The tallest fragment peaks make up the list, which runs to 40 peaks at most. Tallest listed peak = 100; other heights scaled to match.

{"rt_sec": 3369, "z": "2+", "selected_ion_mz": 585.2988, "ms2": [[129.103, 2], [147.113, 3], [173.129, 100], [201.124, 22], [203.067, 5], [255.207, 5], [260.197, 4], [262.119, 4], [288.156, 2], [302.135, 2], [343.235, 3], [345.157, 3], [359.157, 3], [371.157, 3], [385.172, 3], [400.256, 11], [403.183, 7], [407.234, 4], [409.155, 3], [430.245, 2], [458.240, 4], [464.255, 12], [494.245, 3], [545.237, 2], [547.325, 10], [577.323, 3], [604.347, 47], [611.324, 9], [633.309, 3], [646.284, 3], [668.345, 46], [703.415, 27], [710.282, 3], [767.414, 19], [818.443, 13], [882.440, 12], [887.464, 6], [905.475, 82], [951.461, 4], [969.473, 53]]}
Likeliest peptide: SISDVGFGM[+15.9949]LK
Confidence: confident
PTMs: oxidation on M9 | Formula: C51H84N12O17S | Precursor mass error: +2.8 ppm | Matched intensity: 93% | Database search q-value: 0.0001 | Protein match: Alkyldihydroxyacetonephosphate synthase, peroxisomal (AGPS, O00116) | Location: 630-640 | Order not shown by the fragments: S1-I2
Labelled peaks: 129.10 = y1-H2O | 147.11 = y1 | 173.13 = a2 | 201.12 = b2 | 203.07 = internal-SD | 260.20 = y2 | 262.12 = internal-GFG | 288.16 = b3 | 302.14 = internal-SDV | 343.24 = y3-CH4SO | 359.16 = internal-SDVG | 385.17 = b4-H2O | 400.26 = y4-CH4SO | 403.18 = b4 | 407.23 = y3 | 409.16 = internal-GFGM[+15.9949] | 464.26 = y4 | 547.33 = y5-CH4SO | 604.35 = y6-CH4SO | 611.32 = y5 | 668.35 = y6 | 703.42 = y7-CH4SO | 767.41 = y7 | 818.44 = y8-CH4SO | 882.44 = y8 | 905.48 = y9-CH4SO | 951.46 = y9-H2O | 969.47 = y9

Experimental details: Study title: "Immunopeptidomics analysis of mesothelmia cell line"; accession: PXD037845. Organism of origin: Homo sapiens. Proteolytic digestion was not part of the sample preparation. The mass spectrometer was Orbitrap Fusion.